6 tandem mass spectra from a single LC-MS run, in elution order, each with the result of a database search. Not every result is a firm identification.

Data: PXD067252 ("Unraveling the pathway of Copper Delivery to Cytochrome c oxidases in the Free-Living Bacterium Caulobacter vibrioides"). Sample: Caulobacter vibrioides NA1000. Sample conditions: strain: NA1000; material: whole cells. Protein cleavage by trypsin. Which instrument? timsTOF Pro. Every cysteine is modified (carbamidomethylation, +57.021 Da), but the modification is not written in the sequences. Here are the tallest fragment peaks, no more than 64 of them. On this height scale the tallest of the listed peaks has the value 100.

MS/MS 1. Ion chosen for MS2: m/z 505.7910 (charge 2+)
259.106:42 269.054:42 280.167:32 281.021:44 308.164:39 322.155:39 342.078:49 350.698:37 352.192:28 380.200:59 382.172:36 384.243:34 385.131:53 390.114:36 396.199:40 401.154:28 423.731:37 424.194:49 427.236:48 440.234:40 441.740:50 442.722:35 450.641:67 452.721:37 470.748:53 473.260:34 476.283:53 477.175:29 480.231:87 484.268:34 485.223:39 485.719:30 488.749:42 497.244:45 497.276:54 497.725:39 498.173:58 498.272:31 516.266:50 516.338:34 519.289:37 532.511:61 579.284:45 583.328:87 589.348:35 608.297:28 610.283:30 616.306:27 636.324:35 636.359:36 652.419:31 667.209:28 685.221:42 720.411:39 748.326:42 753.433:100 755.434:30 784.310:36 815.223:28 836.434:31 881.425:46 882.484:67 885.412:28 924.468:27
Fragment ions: 484.268 = y4 | 583.328 = y5 +V | 753.433 = y7 +AV | 882.484 = y8 +E | 441.740 = y8²⁺ | 497.276 = parent-NH3²⁺
Proposed peptide: KEAVVHATR 90%
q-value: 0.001
Protein match: Type I secretion protein CdzB, adaptor (cdzB, A0A0H3C5E3)
Residues: 7-15
Neutral mass: 1009.567 Da

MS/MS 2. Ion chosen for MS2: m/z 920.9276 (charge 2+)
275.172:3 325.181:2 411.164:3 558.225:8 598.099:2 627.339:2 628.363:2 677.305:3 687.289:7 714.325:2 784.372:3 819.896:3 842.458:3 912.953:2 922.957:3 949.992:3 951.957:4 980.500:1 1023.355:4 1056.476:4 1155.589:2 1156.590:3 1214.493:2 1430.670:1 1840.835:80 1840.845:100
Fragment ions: 627.339 = y5 | 1430.670 = y12 | 784.372 = y13²⁺ +H | 411.164 = b4 | 558.225 = b5 +F | 1214.493 = b11 | 1840.835 = parent
Proposed peptide: TGDHFEPTDVDPQVQR 90%
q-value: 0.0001
Protein match: Uncharacterized protein (CCNA_02105, A0A0H3CB42)
Residues: 11-26
Neutral mass: 1839.841 Da

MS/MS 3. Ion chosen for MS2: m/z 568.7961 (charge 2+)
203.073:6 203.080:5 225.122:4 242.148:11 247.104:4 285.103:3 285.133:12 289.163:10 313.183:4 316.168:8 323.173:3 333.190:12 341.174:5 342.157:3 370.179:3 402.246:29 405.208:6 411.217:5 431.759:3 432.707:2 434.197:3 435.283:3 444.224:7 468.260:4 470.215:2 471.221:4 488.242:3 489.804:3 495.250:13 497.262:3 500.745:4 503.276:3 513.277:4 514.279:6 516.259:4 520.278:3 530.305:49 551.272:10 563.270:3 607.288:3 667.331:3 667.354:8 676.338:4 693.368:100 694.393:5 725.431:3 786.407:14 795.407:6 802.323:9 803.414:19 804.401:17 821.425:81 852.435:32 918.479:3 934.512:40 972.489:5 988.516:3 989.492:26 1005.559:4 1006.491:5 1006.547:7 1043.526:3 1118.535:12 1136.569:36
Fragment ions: 289.163 = y2 +NR | 402.246 = y3 +I | 530.305 = y4 +Q | 693.368 = y5 +Y | 821.425 = y6 +Q | 411.217 = y6²⁺ | 934.512 = y7 +L | 1005.559 = y8 +A | 503.276 = y8²⁺ | 316.168 = b3 +MAL | 444.224 = b4 +Q | 607.288 = b5 +Y | 513.277 = y4-NH3 | 676.338 = y5-NH3 | 804.401 = y6-NH3 | 988.516 = y8-NH3 | 242.148 = LQ internal
Proposed peptide: MALQYQINR 65% or MALQYQLNR 30%
Mass alone cannot separate the I and L versions.
Neutral mass: 1135.578 Da

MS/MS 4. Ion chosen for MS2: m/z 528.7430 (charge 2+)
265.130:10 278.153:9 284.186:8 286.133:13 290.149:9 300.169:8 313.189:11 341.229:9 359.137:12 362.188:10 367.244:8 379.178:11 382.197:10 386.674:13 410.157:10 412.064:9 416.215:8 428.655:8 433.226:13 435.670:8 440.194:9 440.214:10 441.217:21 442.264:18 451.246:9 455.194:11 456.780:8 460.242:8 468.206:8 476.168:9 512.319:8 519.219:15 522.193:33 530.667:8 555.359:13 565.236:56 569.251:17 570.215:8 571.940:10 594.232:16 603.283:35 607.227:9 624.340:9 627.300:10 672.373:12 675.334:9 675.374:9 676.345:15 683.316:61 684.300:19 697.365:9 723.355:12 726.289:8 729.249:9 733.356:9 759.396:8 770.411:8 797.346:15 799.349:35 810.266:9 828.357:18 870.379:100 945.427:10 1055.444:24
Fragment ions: 278.153 = y2 +MK | 441.217 = y3 +Y | 627.300 = y4 +W | 799.349 = y6 +DG | 870.379 = y7 +A
Proposed peptide: SVADGWYMK 99%
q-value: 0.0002
Protein match: Methane oxygenase, PmoA family (CCNA_01600, A0A0H3C711)
Residues: 106-114
Neutral mass: 1055.471 Da

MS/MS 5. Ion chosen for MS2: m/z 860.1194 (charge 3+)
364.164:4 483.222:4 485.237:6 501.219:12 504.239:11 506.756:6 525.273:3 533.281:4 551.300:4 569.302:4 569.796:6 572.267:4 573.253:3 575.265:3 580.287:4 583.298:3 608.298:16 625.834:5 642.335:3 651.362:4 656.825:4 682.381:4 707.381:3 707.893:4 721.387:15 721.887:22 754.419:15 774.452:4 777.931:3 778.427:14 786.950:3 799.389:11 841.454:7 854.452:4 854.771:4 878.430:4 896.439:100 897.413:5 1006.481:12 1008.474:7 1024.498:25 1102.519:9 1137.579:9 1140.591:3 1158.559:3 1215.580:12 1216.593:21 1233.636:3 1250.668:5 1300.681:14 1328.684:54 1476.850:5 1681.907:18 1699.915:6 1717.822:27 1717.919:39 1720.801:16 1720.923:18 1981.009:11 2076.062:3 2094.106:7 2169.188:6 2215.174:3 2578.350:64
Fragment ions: 364.164 = y3 +GCK | 501.219 = y4 +H | 572.267 = y5 +A | 799.389 = y7 +NL | 896.439 = y8 +P | 1024.498 = y9 +Q | 1137.579 = y10 +L | 569.302 = y10²⁺ | 1250.668 = y11 +L | 625.834 = y11²⁺ | 682.381 = y12²⁺ +L | 1981.009 = y17 | 2094.106 = y18 +I | 485.237 = b4 | 754.419 = b6 +IR | 1158.559 = b9 +PCF | 1215.580 = b10 +G | 608.298 = b10²⁺ | 1328.684 = b11 +L | 721.387 = b12²⁺ +L | 777.931 = b13²⁺ +L | 2215.174 = b19 | 504.239 = y9-NH3²⁺ | 1233.636 = y11-NH3 | 1300.681 = a11 | 854.452 = parent-NH3³⁺ | 2578.350 = parent | 533.281 = PNLAH internal | 575.265 = PCFGL internal | 721.887 = b12²⁺ M+1
Proposed peptide: IDQQIRPCFGLLLQPNLAHGCK 99%
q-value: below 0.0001
Protein match: Stalk cross-band protein StpB (stpB, A0A0H3CAY8)
Residues: 35-56
Neutral mass: 2577.336 Da

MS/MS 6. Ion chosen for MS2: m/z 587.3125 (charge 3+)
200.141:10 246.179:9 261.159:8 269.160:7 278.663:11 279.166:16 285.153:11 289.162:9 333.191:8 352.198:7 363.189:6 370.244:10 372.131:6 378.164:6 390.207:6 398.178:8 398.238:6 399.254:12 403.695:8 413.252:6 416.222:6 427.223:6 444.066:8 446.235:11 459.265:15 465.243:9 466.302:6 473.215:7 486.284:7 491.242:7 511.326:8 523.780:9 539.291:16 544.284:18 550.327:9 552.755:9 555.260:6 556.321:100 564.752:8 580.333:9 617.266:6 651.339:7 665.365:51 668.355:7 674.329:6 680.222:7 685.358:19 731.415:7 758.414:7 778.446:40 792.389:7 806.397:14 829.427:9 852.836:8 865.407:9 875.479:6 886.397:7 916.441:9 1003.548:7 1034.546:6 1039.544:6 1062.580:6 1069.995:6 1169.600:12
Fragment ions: 289.162 = y2 +NR | 459.265 = y4 +GL | 556.321 = y5 +P | 278.663 = y5²⁺ | 685.358 = y6 +E | 378.164 = b3 +TEF | 491.242 = b4 +L | 539.291 = y5-NH3 | 285.153 = GLN internal
Proposed peptide: TEFLETLGLAEPGLNR 90%
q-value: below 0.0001
Protein match: Ribosome-binding ATPase YchF (ychF, A0A0H3C709)
Residues: 256-271
Neutral mass: 1758.916 Da